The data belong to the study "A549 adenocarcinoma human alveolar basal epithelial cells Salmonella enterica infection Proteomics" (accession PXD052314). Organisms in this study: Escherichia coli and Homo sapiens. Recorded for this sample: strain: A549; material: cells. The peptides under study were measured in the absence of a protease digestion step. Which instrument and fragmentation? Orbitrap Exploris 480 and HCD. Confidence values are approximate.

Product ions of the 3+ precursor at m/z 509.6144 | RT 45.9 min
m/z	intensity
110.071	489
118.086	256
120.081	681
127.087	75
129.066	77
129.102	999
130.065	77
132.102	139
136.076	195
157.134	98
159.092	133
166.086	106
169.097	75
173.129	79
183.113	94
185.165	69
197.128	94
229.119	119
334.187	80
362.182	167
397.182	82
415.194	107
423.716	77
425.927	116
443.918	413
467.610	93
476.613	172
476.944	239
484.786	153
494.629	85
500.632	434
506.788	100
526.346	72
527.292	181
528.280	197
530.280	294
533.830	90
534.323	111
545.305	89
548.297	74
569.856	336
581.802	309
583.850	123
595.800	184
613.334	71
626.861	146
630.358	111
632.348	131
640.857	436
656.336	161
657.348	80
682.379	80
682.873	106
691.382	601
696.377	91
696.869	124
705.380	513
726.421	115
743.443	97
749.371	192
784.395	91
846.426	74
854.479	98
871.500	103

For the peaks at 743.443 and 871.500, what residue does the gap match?
The spacing of 128.057 matches glutamine (Q), whose residue mass is 128.059.

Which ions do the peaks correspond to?
b11^2+ 705.380, b10^2+ 640.857, y1 118.086, b4 528.280, b8^2+ 527.292, b5 656.336, b10-NH3^2+ 632.348, b11-NH3^2+ 696.869, y2-H2O 229.119, y6-NH3 726.421, y5 630.358, b3 415.194, y7 871.500, y7-NH3 854.479, y6 743.443, b6 784.395, b11-H2O^2+ 696.377, b3-H2O 397.182, y5-NH3 613.334

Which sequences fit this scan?
ERELQQIRINEV
Est. probability: 99%

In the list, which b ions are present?
b3, b4, b5, b6, b8, b10 and b11.

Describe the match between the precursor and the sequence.
The expected m/z is 509.6144, making the error +0.1 ppm.

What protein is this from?
Twinfilin-2 (TWF2, Q6IBS0, Homo sapiens), residues 151 to 162.

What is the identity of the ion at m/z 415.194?
The m/z 415.194 peak is b3, meaning the first 3 residues (ERE), charge 1+.